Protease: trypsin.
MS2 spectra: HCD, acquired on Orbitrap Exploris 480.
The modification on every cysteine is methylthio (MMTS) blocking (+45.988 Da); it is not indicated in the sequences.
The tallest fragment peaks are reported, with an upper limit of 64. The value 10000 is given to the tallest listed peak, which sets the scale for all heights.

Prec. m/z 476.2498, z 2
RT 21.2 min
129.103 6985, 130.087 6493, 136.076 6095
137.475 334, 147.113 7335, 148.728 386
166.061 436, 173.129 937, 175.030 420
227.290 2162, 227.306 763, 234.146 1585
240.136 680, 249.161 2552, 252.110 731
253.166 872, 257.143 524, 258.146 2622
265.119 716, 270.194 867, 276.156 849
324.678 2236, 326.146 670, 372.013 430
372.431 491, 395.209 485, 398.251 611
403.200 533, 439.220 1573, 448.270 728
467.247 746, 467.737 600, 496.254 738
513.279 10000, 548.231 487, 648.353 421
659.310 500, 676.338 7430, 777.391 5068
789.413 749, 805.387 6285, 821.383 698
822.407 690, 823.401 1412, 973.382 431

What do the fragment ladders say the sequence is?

The neutral mass calculated from the precursor m/z 476.2498 and charge 2+ is 950.485 Da.

y ions in order from the C-terminus, measured from water plus a proton (19.018):
y1 147.113: +128.095 = K
y2 276.156: +129.043 = E
y3 439.220: +163.064 = Y
End of the y ladder to MH+: 512.27 = a stretch of undetermined residues

b ions in order from the N-terminus, measured from a proton (1.007):
b2 270.194: +269.187 = a gap that fits L/I + R (order open)
b3 398.251: +128.057 = Q
b4 513.279: +115.028 = D
b5 676.338: +163.059 = Y
b6 805.387: +129.049 = E
Difference between MH+ less water and the last b ion: 128.09 = K

Putting the steps together: <gap 269.187>QDYEK. This is not a full sequence.

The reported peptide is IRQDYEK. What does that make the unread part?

269.187: IR, 269.185 by calculation
Peptide mass: 950.482 Da (calculated).

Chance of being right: 0.95
Labelled peaks: y1 (147.113), y2 (276.156), y3 (439.220), b2 (270.194), b3 (398.251), b4 (513.279), b4++ (257.143), b5 (676.338), b6 (805.387), b6++ (403.200), y1-H2O (129.103), y1-NH3 (130.087), y2-H2O (258.146), y6-NH3 (821.383), b2-NH3 (253.166), b4-NH3 (496.254), a5 (648.353), a6 (777.391), precursor-H2O++ (467.247), precursor-NH3++ (467.737), Y immonium (136.076)